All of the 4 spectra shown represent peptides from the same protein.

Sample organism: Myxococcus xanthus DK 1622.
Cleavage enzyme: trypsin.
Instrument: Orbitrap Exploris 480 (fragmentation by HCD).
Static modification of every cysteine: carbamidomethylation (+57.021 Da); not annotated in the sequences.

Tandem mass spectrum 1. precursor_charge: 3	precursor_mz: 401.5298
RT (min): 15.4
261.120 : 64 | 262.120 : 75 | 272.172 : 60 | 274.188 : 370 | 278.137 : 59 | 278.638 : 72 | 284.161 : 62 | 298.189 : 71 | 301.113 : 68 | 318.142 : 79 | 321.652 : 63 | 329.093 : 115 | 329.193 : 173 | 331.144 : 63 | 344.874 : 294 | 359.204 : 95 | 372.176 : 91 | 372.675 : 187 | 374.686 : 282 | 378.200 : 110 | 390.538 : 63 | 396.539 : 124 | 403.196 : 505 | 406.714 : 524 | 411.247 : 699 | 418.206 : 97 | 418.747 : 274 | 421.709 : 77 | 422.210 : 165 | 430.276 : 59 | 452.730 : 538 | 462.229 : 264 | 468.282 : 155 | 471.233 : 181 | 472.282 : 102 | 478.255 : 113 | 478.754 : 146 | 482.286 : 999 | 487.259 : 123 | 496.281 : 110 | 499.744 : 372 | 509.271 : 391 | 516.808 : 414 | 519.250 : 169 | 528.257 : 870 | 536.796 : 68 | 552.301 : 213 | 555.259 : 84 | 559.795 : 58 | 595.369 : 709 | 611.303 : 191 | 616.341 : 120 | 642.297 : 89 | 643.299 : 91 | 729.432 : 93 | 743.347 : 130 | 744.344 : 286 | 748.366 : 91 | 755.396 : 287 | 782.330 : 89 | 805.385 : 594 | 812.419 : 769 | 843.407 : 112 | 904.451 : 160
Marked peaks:
m/z 262.12: b3
m/z 274.19: y2
m/z 298.19: y5++
m/z 301.11: GGEG internal
m/z 331.14: GCL internal
m/z 378.20: y6++
m/z 406.71: y7++
m/z 411.25: y3
m/z 462.23: y8-H2O++
m/z 471.23: y8++
m/z 482.29: y4
m/z 499.74: y9++
m/z 519.25: y10-H2O++
m/z 528.26: y10++
m/z 595.37: y5
m/z 755.40: y6
m/z 812.42: y7
Assignment: FGGEGCLAHVR
Estimated confidence: near certain, 99%
Not ruled out: none found

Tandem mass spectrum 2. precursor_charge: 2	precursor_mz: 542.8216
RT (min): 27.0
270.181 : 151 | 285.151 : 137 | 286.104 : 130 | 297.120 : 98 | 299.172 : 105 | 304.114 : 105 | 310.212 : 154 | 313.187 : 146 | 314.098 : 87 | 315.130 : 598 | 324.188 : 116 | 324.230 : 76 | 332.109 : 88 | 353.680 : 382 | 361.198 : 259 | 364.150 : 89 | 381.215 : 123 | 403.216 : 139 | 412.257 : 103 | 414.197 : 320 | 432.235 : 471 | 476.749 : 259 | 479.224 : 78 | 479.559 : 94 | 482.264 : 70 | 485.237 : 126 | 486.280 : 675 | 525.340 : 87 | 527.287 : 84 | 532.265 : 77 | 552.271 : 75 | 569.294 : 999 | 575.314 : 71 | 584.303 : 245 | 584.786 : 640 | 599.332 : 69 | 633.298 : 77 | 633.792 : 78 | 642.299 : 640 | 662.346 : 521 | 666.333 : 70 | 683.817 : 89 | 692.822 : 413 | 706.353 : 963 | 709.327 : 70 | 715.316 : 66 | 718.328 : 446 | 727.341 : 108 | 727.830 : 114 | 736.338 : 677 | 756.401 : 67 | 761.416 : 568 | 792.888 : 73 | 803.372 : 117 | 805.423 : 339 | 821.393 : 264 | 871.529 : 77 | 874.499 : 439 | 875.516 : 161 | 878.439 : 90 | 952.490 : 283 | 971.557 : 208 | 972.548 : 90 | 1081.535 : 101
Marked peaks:
m/z 324.23: b3
m/z 381.22: y7++
m/z 486.28: y9++
m/z 575.31: y5
m/z 662.35: y6
m/z 761.42: y7
m/z 874.50: y8
m/z 971.56: y9
Assignment: IPLVSTLEGR
Estimated confidence: near certain, 99%
Not ruled out: none found
Probably co-isolated: DAQVLGLSTDSEFVHHAWR (4+, m/z 542.77): b3 315.13, y2 361.20, b4 414.20, y3 432.24, y4 569.29, b6 584.30, y5 706.35, y6 805.42, y7 952.49, y8 1081.54

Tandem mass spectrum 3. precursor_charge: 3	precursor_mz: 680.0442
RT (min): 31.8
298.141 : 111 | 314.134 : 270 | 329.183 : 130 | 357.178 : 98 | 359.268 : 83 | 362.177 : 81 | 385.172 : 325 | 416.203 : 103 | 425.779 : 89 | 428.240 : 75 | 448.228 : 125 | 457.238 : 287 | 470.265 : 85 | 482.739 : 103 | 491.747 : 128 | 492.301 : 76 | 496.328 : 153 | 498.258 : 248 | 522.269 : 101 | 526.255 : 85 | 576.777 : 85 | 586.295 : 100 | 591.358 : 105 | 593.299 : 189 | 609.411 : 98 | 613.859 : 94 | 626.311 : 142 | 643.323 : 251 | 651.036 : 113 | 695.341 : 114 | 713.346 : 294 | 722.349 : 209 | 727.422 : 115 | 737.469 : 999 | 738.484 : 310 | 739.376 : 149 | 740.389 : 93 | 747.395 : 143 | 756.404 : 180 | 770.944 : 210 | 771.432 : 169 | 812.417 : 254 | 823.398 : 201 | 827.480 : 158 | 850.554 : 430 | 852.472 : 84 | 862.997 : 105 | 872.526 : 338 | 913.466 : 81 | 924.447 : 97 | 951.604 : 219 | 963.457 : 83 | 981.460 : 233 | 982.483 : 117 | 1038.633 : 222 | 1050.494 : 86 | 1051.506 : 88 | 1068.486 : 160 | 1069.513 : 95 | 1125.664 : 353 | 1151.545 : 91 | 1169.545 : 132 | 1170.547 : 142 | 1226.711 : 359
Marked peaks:
m/z 298.14: PEA internal
m/z 314.13: b3
m/z 329.18: ALSG internal
m/z 357.18: a4
m/z 359.27: y3
m/z 385.17: b4
m/z 425.78: y8++
m/z 470.27: a5
m/z 496.33: y4
m/z 498.26: b5
m/z 609.41: y5
m/z 613.86: y12++
m/z 651.04: y20+++
m/z 695.34: b8-H2O
m/z 713.35: b8
m/z 727.42: y15++
m/z 737.47: y7
m/z 770.94: y16++
m/z 812.42: b9
m/z 827.48: y17++
m/z 850.55: y8
m/z 863.00: y18++
m/z 913.47: b10
m/z 951.60: y9
m/z 982.48: b11-H2O
m/z 1038.63: y10
m/z 1069.51: b12-H2O
m/z 1125.66: y11
m/z 1226.71: y12
Assignment: SPEALSGAVTSSTLGALHLVK
Estimated confidence: near certain, 99%
Not ruled out: none found

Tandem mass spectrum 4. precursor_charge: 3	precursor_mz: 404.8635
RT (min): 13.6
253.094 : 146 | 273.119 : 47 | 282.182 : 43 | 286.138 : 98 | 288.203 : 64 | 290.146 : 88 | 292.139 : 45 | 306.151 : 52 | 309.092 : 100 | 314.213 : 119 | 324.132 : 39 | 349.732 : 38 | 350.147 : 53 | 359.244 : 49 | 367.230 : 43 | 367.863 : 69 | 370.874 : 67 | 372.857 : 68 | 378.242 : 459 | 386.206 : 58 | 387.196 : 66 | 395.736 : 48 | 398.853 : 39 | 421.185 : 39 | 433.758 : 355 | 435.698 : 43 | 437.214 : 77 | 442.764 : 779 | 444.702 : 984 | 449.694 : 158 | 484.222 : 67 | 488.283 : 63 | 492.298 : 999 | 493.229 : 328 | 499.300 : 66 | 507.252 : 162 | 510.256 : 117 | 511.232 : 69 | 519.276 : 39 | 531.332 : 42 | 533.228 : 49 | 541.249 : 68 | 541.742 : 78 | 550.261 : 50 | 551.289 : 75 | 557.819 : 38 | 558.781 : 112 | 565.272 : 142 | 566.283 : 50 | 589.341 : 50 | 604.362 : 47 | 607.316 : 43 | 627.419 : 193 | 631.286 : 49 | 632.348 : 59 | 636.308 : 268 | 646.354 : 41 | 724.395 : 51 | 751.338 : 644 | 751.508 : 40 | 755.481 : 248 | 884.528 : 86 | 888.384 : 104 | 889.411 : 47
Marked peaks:
m/z 273.12: y2-NH3
m/z 290.15: y2
m/z 324.13: HDA internal
m/z 350.15: PHD internal
m/z 421.19: PHDA internal
m/z 435.70: y8-H2O++
m/z 437.21: y3
m/z 444.70: y8++
m/z 484.22: y9-H2O++
m/z 493.23: y9++
m/z 541.25: y10-H2O++
m/z 541.74: y10-NH3++
m/z 565.27: y5
m/z 631.29: b6-NH3
m/z 636.31: y6
m/z 751.34: y7
Assignment: LNPHDAAGFDR
Estimated confidence: near certain, 99%
Not ruled out: none found

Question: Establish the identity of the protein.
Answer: Polyketide synthase (MXAN_4297, Q1D4F1).